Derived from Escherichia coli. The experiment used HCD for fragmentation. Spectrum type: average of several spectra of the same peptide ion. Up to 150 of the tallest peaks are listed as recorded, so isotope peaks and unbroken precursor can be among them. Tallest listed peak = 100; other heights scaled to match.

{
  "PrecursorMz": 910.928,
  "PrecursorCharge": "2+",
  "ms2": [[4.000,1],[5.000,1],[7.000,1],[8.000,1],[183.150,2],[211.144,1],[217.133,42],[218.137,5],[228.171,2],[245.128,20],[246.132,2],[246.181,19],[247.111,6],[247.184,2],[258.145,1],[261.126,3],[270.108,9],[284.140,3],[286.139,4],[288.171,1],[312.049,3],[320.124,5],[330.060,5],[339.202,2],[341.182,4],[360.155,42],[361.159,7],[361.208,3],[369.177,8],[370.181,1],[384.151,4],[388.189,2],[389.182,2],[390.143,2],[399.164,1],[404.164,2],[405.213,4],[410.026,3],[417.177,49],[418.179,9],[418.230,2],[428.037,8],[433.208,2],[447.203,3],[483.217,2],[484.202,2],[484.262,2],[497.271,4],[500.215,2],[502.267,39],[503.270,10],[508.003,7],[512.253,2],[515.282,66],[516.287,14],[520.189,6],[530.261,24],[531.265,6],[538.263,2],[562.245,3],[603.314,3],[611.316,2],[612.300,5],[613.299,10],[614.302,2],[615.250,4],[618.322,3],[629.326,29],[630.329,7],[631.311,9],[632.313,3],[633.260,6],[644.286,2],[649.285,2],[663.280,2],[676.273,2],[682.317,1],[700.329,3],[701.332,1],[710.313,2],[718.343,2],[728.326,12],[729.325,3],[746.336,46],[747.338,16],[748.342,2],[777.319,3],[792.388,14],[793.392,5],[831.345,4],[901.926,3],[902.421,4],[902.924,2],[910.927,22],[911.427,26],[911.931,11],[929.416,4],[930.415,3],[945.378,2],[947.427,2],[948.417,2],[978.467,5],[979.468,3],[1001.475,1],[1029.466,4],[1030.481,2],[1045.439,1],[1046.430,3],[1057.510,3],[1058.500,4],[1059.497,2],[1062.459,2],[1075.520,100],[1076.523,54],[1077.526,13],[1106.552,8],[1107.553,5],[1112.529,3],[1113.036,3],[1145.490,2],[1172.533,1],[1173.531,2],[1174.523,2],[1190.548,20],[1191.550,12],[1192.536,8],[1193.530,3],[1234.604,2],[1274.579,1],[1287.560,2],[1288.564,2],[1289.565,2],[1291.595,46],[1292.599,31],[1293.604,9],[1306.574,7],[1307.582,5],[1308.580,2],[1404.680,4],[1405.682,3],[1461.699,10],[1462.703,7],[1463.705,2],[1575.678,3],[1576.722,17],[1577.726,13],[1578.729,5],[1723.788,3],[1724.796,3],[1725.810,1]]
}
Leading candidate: PFDGITDPWYNPGDVK - 0.99
Calculated mass: 1819.8417 Da
Source protein: Hydrogenase-1 large chain (hyaB, P0ACD8)
Location: 365-380
Order taken from the database: V15-K16
Interpreted peaks:
1075.520  y_9
515.282  y_5
1076.523  y_9 iso1
417.177  b_4
746.336  b_7
1291.595  y_11
360.155  b_3
217.133  a_2
502.267  a_5
1292.599  y_11 iso1
629.326  y_6
911.427  precursor^2+ iso1
530.261  b_5
910.927  precursor^2+
245.128  b_2
1190.548  y_10
246.181  y_2
1576.722  y_14
747.338  b_7 iso1
792.388  y_7
516.287  y_5 iso1
1577.726  y_14 iso1
1077.526  y_9 iso2
728.326  b_7-18
1191.550  y_10 iso1
911.931  precursor^2+ iso2
503.270  a_5 iso1
1461.699  y_13
613.299  b_6-18
631.311  b_6
270.108  int. PGD
1293.604  y_11 iso2
418.179  b_4 iso1
1192.536  b_10
369.177  int. PGDV
361.159  b_3 iso1
1306.574  b_11
1462.703  y_13 iso1
630.329  y_6 iso1
531.265  b_5 iso1
978.467  y_8
1307.582  b_11 iso1
793.392  y_7 iso1
320.124  int. FDG
612.300  y_6-17
1578.729  y_14 iso2
218.137  a_2 iso1
1029.466  b_9
1404.680  y_12
1058.500  y_9-17
497.271  y_5-18
286.139  int. DGI
384.151  int. NPGD
902.421  precursor-17^2+
729.325  b_7-18 iso1
284.140  int. PW
1575.678  b_14
1723.788  y_15
1193.530  b_10 iso1
603.314  a_6
361.208  y_3
1405.682  y_12 iso1
901.926  precursor-18^2+
979.468  y_8 iso1
1724.796  y_15 iso1
447.203  int. PWY
632.313  b_6 iso1
1057.510  y_9-18
748.342  b_7 iso2
1030.481  b_9 iso1
418.230  y_4
902.924  precursor-17^2+ iso1
246.132  b_2 iso1
614.302  b_6-18 iso1
500.215  int. TDPW
1288.564  b_11-18
1463.705  y_13 iso2
433.208  int. FDGI
718.343  a_7
1174.523  b_10-18
538.263  y_9^2+
389.182  a_4
247.184  y_2 iso1
512.253  b_5-18
1289.565  b_11-18 iso1
1173.531  y_10-17
228.171  y_2-18
611.316  y_6-18
1308.580  b_11 iso2
1059.497  y_9-17 iso1
370.181  int. PGDV iso1
1725.810  y_15 iso2
1274.579  y_11-17
399.164  b_4-18
1001.475  a_9
1172.533  y_10-18